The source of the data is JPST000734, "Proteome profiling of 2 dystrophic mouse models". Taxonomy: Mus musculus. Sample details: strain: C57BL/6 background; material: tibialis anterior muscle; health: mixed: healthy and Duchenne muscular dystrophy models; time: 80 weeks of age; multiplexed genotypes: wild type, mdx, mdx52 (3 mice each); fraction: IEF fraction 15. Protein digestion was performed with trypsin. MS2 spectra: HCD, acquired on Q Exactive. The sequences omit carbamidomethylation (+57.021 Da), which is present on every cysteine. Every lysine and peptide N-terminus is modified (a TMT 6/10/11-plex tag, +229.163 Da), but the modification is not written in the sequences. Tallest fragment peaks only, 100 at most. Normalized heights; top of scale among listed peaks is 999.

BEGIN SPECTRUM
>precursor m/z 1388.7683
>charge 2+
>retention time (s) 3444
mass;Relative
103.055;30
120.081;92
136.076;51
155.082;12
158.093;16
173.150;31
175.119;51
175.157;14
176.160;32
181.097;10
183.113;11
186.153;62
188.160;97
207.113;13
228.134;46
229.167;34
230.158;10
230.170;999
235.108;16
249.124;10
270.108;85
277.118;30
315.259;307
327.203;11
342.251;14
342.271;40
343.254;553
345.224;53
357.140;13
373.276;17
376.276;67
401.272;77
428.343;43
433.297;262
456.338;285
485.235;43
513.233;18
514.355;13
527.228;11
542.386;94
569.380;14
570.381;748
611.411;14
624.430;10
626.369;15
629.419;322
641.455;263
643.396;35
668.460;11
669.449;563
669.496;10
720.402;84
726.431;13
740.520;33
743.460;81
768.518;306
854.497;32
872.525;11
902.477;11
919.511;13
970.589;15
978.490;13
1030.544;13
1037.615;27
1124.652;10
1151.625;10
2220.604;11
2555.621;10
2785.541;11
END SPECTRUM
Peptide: IINVVPGDSGVYSFEVQNPVGK [high]
PTMs: only the fixed ones
Molecular formula: C121[13C]8H204N28[15N]2O37
Theoretical neutral mass: 2775.5213 Da
Precursor mass error: +0.3 ppm
Ions assigned: {"120.081": "imm. F", "136.076": "imm. Y", "155.082": "internal PG", "207.113": "internal SF-CO", "228.134": "internal IN", "230.170": "intact tag", "235.108": "internal SF", "249.124": "internal FE-CO", "270.108": "internal PGD", "277.118": "internal FE", "315.259": "a1", "327.203": "internal INV", "343.254": "b1", "357.140": "internal PGDS", "376.276": "y1", "428.343": "a2", "433.297": "y2", "456.338": "b2", "513.233": "internal PGDSGV", "514.355": "y3-H2O", "542.386": "a3", "570.381": "b3", "611.411": "y4-H2O", "629.419": "y4", "641.455": "a4", "669.449": "b4", "726.431": "y5-NH3", "740.520": "a5", "743.460": "y5", "768.518": "b5", "854.497": "y6-NH3", "970.589": "y7", "1037.615": "b8", "1124.652": "b9"}